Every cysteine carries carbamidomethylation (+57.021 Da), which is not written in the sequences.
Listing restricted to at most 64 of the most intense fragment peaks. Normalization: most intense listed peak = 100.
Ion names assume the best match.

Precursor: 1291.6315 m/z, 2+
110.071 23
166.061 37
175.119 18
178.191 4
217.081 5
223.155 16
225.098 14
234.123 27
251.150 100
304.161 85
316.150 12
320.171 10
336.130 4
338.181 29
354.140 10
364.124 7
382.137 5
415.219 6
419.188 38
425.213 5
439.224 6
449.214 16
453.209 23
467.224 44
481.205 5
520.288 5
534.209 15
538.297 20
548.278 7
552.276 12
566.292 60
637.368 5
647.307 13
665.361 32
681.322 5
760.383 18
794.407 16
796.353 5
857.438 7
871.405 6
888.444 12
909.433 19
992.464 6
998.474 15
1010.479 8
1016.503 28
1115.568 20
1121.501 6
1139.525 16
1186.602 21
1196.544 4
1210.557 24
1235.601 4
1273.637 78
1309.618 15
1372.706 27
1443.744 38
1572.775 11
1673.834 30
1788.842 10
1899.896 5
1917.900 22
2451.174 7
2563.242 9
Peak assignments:
imm H	110.071
y1	175.119
internal SE	217.081
a2	223.155
internal HS	225.098
b2	251.150
y2	304.161
internal SEV	316.150
b3-H2O	320.171
internal HSE-H2O	336.130
b3	338.181
internal HSE	354.140
internal SEVV	415.219
y3	419.188
b4-H2O	449.214
internal HSEV	453.209
b4	467.224
y4	534.209
a5	538.297
b5-H2O	548.278
b5	566.292
a6	637.368
b6	665.361
y6	760.383
b7	794.407
y7	888.444
b8	909.433
b9-H2O	992.464
b9	1010.479
y8	1016.503
y9	1115.568
b10-H2O	1121.501
b10	1139.525
y10	1186.602
b11	1210.557
y11	1273.637
b12	1309.618
y12	1372.706
y13	1443.744
y14	1572.775
y15	1673.834
y16	1788.842
y17-H2O	1899.896
y17	1917.900
y22-H2O	2451.174
Proposed peptide: IHSEVVEDTEAVSAVQQLLDDER
Confidence: 0.99
Elemental formula: C108H176N30O43
Monoisotopic mass: 2581.2508 Da
Bonds covered: 20 of 22
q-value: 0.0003

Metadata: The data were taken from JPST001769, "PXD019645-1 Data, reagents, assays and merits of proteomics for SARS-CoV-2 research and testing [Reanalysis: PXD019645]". Proteins were proteolysed with trypsin. The peptides were measured on Orbitrap Fusion Lumos.